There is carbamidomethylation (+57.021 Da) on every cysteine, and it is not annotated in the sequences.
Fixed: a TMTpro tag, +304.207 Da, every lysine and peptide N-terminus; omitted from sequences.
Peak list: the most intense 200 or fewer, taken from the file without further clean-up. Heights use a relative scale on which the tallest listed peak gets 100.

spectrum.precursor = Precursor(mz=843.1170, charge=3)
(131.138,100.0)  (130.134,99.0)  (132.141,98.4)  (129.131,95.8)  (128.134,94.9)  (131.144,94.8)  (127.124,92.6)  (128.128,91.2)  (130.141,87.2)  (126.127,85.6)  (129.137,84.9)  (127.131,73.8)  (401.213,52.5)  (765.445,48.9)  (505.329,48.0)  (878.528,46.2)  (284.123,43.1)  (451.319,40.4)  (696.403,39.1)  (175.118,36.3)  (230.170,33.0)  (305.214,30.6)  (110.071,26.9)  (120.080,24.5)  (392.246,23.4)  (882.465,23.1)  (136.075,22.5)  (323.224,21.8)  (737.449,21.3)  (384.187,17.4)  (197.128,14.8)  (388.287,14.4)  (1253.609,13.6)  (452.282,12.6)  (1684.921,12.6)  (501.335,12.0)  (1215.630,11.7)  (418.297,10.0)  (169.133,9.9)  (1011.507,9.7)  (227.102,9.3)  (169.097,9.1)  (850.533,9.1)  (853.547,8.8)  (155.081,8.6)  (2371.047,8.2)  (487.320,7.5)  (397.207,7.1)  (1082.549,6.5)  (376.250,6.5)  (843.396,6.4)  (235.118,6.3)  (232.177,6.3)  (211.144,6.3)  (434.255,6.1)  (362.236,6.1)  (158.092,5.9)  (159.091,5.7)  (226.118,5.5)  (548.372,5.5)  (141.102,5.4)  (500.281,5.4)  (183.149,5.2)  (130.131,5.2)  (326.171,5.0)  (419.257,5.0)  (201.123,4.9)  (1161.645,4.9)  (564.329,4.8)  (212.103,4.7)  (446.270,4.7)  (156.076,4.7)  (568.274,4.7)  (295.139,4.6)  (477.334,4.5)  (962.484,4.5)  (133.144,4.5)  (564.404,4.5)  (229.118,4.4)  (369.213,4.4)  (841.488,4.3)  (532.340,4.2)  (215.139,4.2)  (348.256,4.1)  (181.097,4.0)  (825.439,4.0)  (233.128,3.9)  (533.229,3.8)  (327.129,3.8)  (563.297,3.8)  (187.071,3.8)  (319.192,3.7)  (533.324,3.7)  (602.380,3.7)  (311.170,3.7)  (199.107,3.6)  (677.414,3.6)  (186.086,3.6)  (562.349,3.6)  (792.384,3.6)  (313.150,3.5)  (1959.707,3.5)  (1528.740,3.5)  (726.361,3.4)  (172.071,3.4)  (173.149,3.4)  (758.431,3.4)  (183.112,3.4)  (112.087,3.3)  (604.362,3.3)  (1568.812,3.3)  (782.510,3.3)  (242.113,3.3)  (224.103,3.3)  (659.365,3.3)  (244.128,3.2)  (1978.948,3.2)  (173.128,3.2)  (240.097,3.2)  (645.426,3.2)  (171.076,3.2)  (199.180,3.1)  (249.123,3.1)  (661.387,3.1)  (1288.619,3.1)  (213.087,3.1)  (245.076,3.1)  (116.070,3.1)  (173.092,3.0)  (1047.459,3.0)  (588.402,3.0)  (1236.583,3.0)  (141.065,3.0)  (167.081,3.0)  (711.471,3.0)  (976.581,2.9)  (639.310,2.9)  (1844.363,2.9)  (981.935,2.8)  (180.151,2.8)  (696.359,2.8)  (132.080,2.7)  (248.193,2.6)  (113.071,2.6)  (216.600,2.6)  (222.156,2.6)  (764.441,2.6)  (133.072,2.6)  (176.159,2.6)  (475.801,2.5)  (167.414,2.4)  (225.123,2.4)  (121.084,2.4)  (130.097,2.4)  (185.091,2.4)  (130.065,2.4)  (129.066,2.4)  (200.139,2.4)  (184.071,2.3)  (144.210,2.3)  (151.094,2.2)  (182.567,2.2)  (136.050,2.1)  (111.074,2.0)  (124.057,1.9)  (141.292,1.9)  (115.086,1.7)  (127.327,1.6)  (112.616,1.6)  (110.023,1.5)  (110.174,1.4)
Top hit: SLPYLPADIGNAEGEPVVPER - confident
Mods: only the fixed ones
Formula: C107[13C]7H180N26[15N]2O36
Calculated mass: 2526.3291 Da
Precursor error: +0.0 ppm
Matched intensity: 71%
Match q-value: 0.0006
From protein: Ganglioside-induced differentiation-associated protein 2 (Gdap2, Q9DBL2)
Taxon: Mus musculus
Residues whose order the peaks leave open: P6-D8, G10-N11, P16-V17, P19-E20
Assigned peaks: 112.087 is R-NH3 immonium, 126.127 is reporter ion, 127.124 is reporter ion, 127.131 is reporter ion, 128.128 is reporter ion, 128.134 is reporter ion, 129.131 is reporter ion, 129.137 is reporter ion, 130.131 is reporter ion, 130.134 is reporter ion, 130.141 is reporter ion, 131.138 is reporter ion, 131.144 is reporter ion, 132.141 is reporter ion, 133.144 is reporter ion, 136.075 is Y immonium, 158.092 is y1-NH3, 175.118 is y1, 284.123 is PAD internal, 305.214 is cleaved tag, 326.171 is EPV internal, 384.187 is y3-NH3, 392.246 is b1, 397.207 is LPAD internal, 401.213 is y3, 477.334 is a2, 487.320 is b2-H2O, 500.281 is y4, 505.329 is b2, 568.274 is PADIGN internal, 602.380 is b3, 696.403 is y6, 737.449 is a4, 765.445 is b4, 825.439 is y7, 850.533 is a5, 878.528 is b5, 882.465 is y8, 1011.507 is y9, 1082.549 is y10, 1161.645 is b8, 1236.583 is y12-NH3, 1253.609 is y12

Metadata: Species of origin: Mus musculus. Sample details: material: chondrocytes; extract: total protein (unenriched); fraction: 12. Proteolysis was carried out with trypsin. Measured on Orbitrap Fusion Lumos.